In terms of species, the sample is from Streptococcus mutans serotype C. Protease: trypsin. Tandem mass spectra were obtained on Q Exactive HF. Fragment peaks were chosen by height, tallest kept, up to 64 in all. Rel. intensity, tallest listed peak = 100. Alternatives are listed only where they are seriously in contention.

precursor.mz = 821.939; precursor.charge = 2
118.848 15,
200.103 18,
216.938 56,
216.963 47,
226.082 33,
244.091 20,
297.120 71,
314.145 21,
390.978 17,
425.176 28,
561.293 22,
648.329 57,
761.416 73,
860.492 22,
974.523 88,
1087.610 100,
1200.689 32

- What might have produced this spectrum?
  ENAQLLNVISGNDKK
Certainty: secure, 99%
Other candidates: n/a

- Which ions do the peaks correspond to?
  - 1087.610: y10+
- 974.523: y9+
- 761.416: y7+
- 297.120: b3-H2O+
- 648.329: y6+
- 226.082: b2-H2O+
- 1200.689: y11+
- 425.176: b4-H2O+
- 860.492: y8+
- 561.293: y5+
- 314.145: int. NAQ
- 244.091: b2+
- 200.103: int. AQ